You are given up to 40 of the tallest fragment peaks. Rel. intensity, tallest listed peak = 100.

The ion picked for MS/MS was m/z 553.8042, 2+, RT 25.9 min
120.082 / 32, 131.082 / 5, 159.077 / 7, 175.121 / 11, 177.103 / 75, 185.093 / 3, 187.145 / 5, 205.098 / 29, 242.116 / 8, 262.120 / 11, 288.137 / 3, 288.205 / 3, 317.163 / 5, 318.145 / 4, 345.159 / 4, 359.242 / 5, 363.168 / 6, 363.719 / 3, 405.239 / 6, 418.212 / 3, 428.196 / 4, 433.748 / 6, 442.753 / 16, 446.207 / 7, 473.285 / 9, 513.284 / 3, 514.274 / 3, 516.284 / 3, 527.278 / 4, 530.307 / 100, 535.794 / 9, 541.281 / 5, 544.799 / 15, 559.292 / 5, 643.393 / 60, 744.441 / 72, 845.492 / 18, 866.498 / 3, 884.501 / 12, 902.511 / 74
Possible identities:
1) GFGTTLGNALR	0.99
Mods: none; Error: +5.3 ppm; Matched intensity: 90%; Cleavages seen: 9 of 10; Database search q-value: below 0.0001; Protein match: DNA-directed RNA polymerase subunit alpha (rpoA, A0A4P6HMG9); Location: 45-55; Observed mass: 1105.594 Da; Stretches of unproven order: G1-F2
Matched peaks: y1 +R 175.121, y2 +L 288.205, y3 +A 359.242, y4 +N 473.285, y5 +G 530.307, y6 +L 643.393, y7 +T 744.441, y8 +T 845.492, y9 +G 902.511, b2 +GF 205.098, b3 +G 262.120, b4 +T 363.168, y5-NH3 513.284, y7-H2O 2+ 363.719, y9-H2O 884.501, y9-H2O 2+ 442.753, y10-H2O 2+ 516.284, b4-H2O 345.159, b5-H2O 446.207, b6-H2O 559.292, a2 177.103, parent-H2O 2+ 544.799, internal-GT-CO 131.082, internal-GT 159.077, imm(F) 120.082

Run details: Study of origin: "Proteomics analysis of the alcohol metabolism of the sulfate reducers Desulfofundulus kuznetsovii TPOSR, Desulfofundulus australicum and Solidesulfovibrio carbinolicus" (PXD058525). Experimental condition: material: cells; genotype: wild type; treatment: electron donor: ethanol; dose: 20 mM; medium: sulfate basal medium with cobalt and vitamin B12; time: mid-exponential phase. Proteins were cut into peptides with trypsin. Fragment spectra were generated by HCD and measured on Orbitrap Exploris 480.